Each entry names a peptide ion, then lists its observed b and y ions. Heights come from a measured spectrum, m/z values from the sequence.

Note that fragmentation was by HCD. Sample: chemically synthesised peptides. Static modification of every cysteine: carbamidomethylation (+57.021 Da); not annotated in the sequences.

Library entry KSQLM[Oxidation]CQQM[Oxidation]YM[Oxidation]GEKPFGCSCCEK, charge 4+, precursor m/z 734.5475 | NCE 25
147.11 0.05 y1+
216.13 0.06 b2+
302.66 0.02 b5++
344.19 0.08 b3+
382.68 0.04 b6++
446.70 0.13 b7++
457.28 0.23 b4+
510.73 0.39 b8++
535.88 0.05 y13+++
572.71 0.11 y9++
584.25 0.53 b9++
590.23 0.22 y14+++
604.31 0.31 b5+
636.76 0.10 y10++
639.24 0.14 y15+++
665.78 0.09 b10++
681.93 0.14 y16+++
683.25 0.11 y5+
698.30 0.06 b17+++
701.28 0.03 y11++
729.79 0.71 y12++
739.30 0.04 b11++
764.34 0.13 b6+
777.96 0.17 y18+++
803.31 0.71 y13++
826.97 0.10 y19+++
832.33 0.03 b13++
884.84 1.00 y14++
892.40 0.21 b7+
900.30 0.07 y7+
958.36 0.42 y15++
1020.46 0.15 b8+
1144.42 0.14 y9+
1167.50 0.07 b9+

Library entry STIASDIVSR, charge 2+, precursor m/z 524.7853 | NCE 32
175.12 0.07 y1+
189.09 0.17 b2+
302.17 0.07 b3+
361.22 0.06 y3+
373.21 0.03 b4+
374.20 0.01 y7++
430.75 0.01 y8++
474.30 0.19 y4+
589.33 0.13 y5+
676.36 0.65 y6+
747.40 1.00 y7+
860.48 0.35 y8+

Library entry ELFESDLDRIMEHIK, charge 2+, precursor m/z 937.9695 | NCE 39
147.11 0.57 y1+
243.13 1.00 b2+
260.20 0.49 y2+
397.26 0.31 y3+
926.52 0.37 y7+
1105.52 0.30 b9+
1154.64 0.27 y9+
1349.64 0.26 b11+
1356.69 0.14 y11+
1478.68 0.85 b12+
1485.74 0.09 y12+

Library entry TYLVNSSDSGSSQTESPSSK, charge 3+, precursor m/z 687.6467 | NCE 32
147.11 0.08 y1+
234.14 0.12 y2+
265.12 1.00 b2+
321.18 0.07 y3+
378.20 0.47 b3+
418.23 0.41 y4+
477.27 0.06 b4+
505.26 0.30 y5+
634.30 0.15 y6+
735.35 0.29 y7+
1181.53 0.06 y12+

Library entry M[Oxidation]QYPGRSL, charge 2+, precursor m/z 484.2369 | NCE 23
132.10 0.01 y1+
219.13 0.02 y2+
265.16 0.03 y5++
276.10 0.40 b2+
346.69 0.01 y6++
375.17 0.06 b6++
375.24 0.01 y3+
410.72 0.01 y7++
418.69 0.03 b7++
432.26 0.04 y4+
439.16 0.42 b3+
529.31 1.00 y5+
536.22 0.01 b4+
593.24 0.01 b5+
692.37 0.49 y6+
749.34 0.01 b6+
820.43 0.04 y7+
836.37 0.01 b7+

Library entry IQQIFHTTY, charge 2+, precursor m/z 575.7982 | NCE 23
182.08 0.15 y1+
242.15 0.74 b2+
283.13 0.07 y2+
370.21 0.21 b3+
384.18 0.02 y3+
434.74 0.03 b7++
455.23 0.02 y7++
483.29 0.08 b4+
485.26 0.18 b8++
519.26 0.22 y8++
521.24 0.14 y4+
630.36 0.03 b5+
668.30 0.22 y5+
767.42 0.05 b6+
781.39 0.26 y6+
868.47 0.06 b7+
909.45 1.00 y7+
969.52 0.09 b8+
1037.51 0.09 y8+

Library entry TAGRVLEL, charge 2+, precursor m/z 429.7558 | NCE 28
132.10 0.30 y1+
173.09 0.25 b2+
193.61 0.01 b4++
230.11 0.01 b3+
261.14 0.03 y2+
299.69 0.05 b6++
364.21 0.04 b7++
374.23 0.01 y3+
379.23 0.01 y7++
386.21 0.07 b4+
473.30 0.01 y4+
485.28 0.11 b5+
598.37 0.40 b6+
629.40 0.02 y5+
686.42 1.00 y6+
727.41 0.58 b7+
757.46 0.37 y7+

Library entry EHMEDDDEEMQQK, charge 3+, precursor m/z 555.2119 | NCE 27
147.11 0.20 y1+
267.11 0.18 b2+
267.64 0.08 y4++
275.17 0.24 y2+
321.61 0.02 b5++
332.16 0.01 y5++
379.13 0.07 b6++
396.68 0.02 y6++
398.15 0.17 b3+
403.23 0.26 y3+
436.64 0.08 b7++
454.19 0.02 y7++
501.16 0.08 b8++
527.19 0.19 b4+
534.27 1.00 y4+
565.68 0.04 b9++
631.20 0.01 b10++
642.22 0.19 b5+
663.31 0.94 y5+
695.23 0.01 b11++
757.25 0.38 b6+
759.26 0.02 b12++
792.36 0.25 y6+
872.27 0.70 b7+
907.38 0.07 y7+
1001.32 0.40 b8+
1130.36 0.23 b9+
1261.40 0.04 b10+

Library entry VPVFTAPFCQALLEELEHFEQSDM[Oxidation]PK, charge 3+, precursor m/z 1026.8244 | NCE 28
197.13 0.33 b2+
244.17 0.12 y2+
296.20 0.23 b3+
391.20 0.08 y3+
443.27 0.15 b4+
544.31 0.13 b5+
615.35 0.20 b6+
1134.49 0.07 y9+
1232.56 1.00 y20++
1268.08 0.22 y21++
1287.12 0.06 b22++
1318.60 0.29 y22++
1392.14 0.30 y23++
1441.67 0.16 y24++

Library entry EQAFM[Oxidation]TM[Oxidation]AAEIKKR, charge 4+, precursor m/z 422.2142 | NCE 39
175.12 1.00 y1+
216.16 0.06 y3++
258.11 0.14 b2+
272.70 0.35 y4++
303.21 0.61 y2+
329.15 0.15 b3+
337.22 0.08 y5++
372.74 0.32 y6++
408.26 0.49 y7++
431.31 0.87 y3+
476.21 0.08 b4+
481.78 0.15 y8++
532.30 0.09 y9++
544.39 0.59 y4+
605.82 0.01 y10++
673.44 0.52 y5+
744.47 0.46 y6+
815.51 0.51 y7+
962.55 0.04 y8+

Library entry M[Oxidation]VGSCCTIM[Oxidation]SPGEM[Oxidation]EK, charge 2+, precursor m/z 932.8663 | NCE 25
147.11 0.06 y1+
247.11 0.28 b2+
276.16 0.08 y2+
304.13 0.12 b3+
391.16 0.11 b4+
423.19 0.16 y3+
551.20 0.09 b5+
552.23 0.03 y4+
609.25 0.08 y5+
657.77 0.02 y11++
706.31 1.00 y6+
711.23 0.06 b6+
737.79 0.07 y12++
781.30 0.05 y13++
793.34 0.80 y7+
809.81 0.41 y14++
812.27 0.08 b7+
859.35 0.08 y15++
925.36 0.20 b8+
940.38 0.65 y8+
1053.46 0.26 y9+
1072.39 0.23 b9+
1154.51 0.21 y10+
1159.43 0.22 b10+
1314.54 0.24 y11+
1442.54 0.05 b13+
1474.57 0.22 y12+
1561.60 0.12 y13+
1589.58 0.02 b14+
1618.62 0.28 y14+
1717.69 0.02 y15+
1718.62 0.03 b15+

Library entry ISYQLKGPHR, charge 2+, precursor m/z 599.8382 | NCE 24
175.12 0.42 y1+
201.12 0.15 b2+
409.23 0.14 y3+
466.25 1.00 y4+
492.25 0.49 b4+
499.78 0.63 y8++
543.30 0.82 y9++
594.35 0.48 y5+
605.33 0.41 b5+
707.43 0.38 y6+
835.49 0.12 y7+
1024.56 0.19 b9+

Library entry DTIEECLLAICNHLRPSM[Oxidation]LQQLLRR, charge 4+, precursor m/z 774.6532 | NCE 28
175.12 0.06 y1+
217.08 0.29 b2+
330.17 0.16 b3+
459.21 0.17 b4+
555.32 0.03 y13+++
588.25 0.10 b5+
646.68 0.17 y15+++
684.38 0.33 y16+++
708.05 0.66 y17+++
745.75 0.77 y18+++
783.44 0.47 y19+++
836.79 0.80 y20+++
861.37 0.05 b7+
879.80 0.89 y21+++
922.82 1.00 y22+++
960.51 0.22 y23+++
969.52 0.04 y15++
1045.49 0.04 b9+

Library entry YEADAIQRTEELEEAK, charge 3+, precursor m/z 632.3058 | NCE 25
147.11 0.01 y1+
218.15 0.02 y2+
293.11 0.25 b2+
347.19 0.01 y3+
364.15 0.03 b3+
474.23 0.01 b8++
476.24 0.01 y4+
479.18 0.02 b4+
524.76 0.01 b9++
550.21 0.01 b5+
552.78 0.01 y9++
589.32 0.01 y5+
616.81 0.05 y10++
653.80 0.01 b11++
663.30 0.01 b6+
673.35 0.06 y11++
708.87 0.10 y12++
718.36 0.01 y6+
766.38 0.18 y13++
774.86 0.01 b13++
801.90 1.00 y14++
839.38 0.01 b14++
847.40 0.01 y7+
866.42 0.19 y15++
948.45 0.01 y8+